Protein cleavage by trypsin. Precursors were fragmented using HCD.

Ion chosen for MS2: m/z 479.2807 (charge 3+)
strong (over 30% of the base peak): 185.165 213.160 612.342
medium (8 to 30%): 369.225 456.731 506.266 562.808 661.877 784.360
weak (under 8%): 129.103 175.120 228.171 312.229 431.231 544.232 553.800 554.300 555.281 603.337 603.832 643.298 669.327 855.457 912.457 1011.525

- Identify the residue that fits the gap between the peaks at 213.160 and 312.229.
  The spacing comes out at 99.069. That corresponds to valine (V), residue mass 99.068.

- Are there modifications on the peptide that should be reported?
  No, nothing to report.

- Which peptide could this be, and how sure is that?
  LVVLVKDNGEPPR
Match confidence: almost certain, 99%

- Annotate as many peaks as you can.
  612.342 [y11 2+]; 185.165 [a2]; 213.160 [b2]; 562.808 [y10 2+]; 506.266 [y9 2+]; 369.225 [y3]; 456.731 [y8 2+]; 784.360 [y7]; 661.877 [y12 2+]; 312.229 [b3]; 912.457 [y8]; 603.832 [y11-NH3 2+]; 669.327 [y6]; 1011.525 [y9]; 228.171 [VK internal]; 554.300 [y10-NH3 2+]; 603.337 [y11-H2O 2+]; 175.120 [y1]; 553.800 [y10-H2O 2+]

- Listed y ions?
  y1, y3, y6, y7, y8, y9, y10, y11 and y12.

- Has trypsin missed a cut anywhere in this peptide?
  No cut occurred after K6, so the count is 1.

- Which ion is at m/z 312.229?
  Peak m/z 312.229 -> b3: the first 3 residues (LVV), charge 1+.